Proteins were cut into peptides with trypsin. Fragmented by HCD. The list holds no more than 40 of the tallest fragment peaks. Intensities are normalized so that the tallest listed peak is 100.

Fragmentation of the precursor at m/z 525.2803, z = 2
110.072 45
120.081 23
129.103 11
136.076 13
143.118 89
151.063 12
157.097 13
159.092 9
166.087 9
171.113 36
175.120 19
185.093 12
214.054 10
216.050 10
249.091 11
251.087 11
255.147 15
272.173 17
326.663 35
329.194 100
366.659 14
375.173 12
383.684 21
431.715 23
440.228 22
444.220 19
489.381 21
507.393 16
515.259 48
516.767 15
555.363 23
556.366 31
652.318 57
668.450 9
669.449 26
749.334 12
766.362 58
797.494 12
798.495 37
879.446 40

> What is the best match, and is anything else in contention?
GILNHADGPR - very strong, 99%

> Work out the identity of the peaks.
175.120 y1 +R, 272.173 y2 +P, 329.194 y3 +G, 444.220 y4 +D, 515.259 y5 +A, 652.318 y6 +H, 326.663 y6²⁺, 766.362 y7 +N, 383.684 y7²⁺, 879.446 y8 +L, 440.228 y8²⁺, 171.113 b2 +GI, 255.147 y2-NH3, 749.334 y7-NH3, 375.173 y7-NH3²⁺, 431.715 y8-NH3²⁺, 143.118 a2, 516.767 p-NH3²⁺, 110.072 imm(H)